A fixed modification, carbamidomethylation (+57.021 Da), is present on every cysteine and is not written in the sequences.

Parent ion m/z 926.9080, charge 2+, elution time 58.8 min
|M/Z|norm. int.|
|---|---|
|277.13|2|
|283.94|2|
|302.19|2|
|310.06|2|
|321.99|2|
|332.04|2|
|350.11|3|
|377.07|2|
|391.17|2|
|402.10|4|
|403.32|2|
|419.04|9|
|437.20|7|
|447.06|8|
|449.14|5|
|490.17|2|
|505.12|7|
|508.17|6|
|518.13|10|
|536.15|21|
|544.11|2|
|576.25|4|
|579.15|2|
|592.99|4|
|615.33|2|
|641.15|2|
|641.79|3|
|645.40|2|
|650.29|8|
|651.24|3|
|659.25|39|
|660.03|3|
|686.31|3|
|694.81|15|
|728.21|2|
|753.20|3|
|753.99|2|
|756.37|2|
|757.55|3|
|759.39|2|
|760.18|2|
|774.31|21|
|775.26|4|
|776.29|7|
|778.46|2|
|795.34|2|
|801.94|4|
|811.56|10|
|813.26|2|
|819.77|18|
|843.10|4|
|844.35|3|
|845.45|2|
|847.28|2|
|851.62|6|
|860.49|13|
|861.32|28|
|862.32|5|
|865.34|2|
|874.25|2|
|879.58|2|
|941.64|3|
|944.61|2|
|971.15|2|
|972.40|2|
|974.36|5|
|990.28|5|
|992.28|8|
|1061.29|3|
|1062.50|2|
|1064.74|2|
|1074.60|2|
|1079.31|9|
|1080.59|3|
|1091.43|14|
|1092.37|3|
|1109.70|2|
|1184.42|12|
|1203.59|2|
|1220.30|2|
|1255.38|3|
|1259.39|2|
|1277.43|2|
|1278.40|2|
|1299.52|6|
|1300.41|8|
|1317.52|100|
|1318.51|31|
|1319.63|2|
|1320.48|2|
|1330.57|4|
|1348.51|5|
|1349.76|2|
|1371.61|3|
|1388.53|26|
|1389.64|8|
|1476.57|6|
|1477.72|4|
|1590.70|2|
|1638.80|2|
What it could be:
1. DVSYAPETESPTAKNED (99%)
Modifications: none | Elemental formula: C77H117N19O34 | Calculated mass: 1851.8010 Da | Matched intensity: 74% | Protein match: Calnexin homolog (cal1, P36581) | Protein positions: 544-560 | Residues the ladder does not order: D1-V2, P6-E7, P11-T12, E16-D17
Peak annotations: [(1317.52, "y_12"), (659.25, "y_12^2"), (1318.51, "y_12 iso1"), (861.32, "y_8"), (1388.53, "y_13"), (774.31, "y_7"), (536.15, "b_5"), (819.77, "y_15^2"), (694.81, "y_13^2"), (1091.43, "y_10"), (860.49, "b_16^2 or y_16-18^2"), (518.13, "b_5-18"), (1079.31, "b_10"), (1300.41, "y_12-17"), (1389.64, "y_13 iso1"), (992.28, "b_9"), (447.06, "b_4-18"), (505.12, "y_4"), (776.29, "y_14^2"), (437.20, "a_4"), (1476.57, "b_14"), (508.17, "a_5"), (1299.52, "y_12-18"), (862.32, "y_8 iso1"), (990.28, "y_9"), (974.36, "b_9-18"), (1348.51, "b_13"), (576.25, "y_5"), (1477.72, "b_14 iso1"), (1330.57, "b_13-18"), (775.26, "y_7 iso1"), (1092.37, "y_10 iso1"), (1061.29, "b_10-18"), (844.35, "y_8-17"), (1371.61, "y_13-17"), (756.37, "y_7-18"), (1259.39, "b_12-18"), (1590.70, "b_15"), (1277.43, "b_12"), (972.40, "y_9-18"), (377.07, "y_3"), (1278.40, "b_12 iso1")]

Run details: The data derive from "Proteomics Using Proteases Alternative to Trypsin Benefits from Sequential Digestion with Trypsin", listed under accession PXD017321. The sample analysed here came from Schizosaccharomyces pombe OY26. Experimental condition: strain: oy26; material: whole cell lysate; extract: in-gel digest with AspN. The proteins underwent Asp-N digestion. Fragmentation was carried out by CID, with LTQ Orbitrap Elite as the instrument. Expect fragment mass errors of up to 0.5 m/z.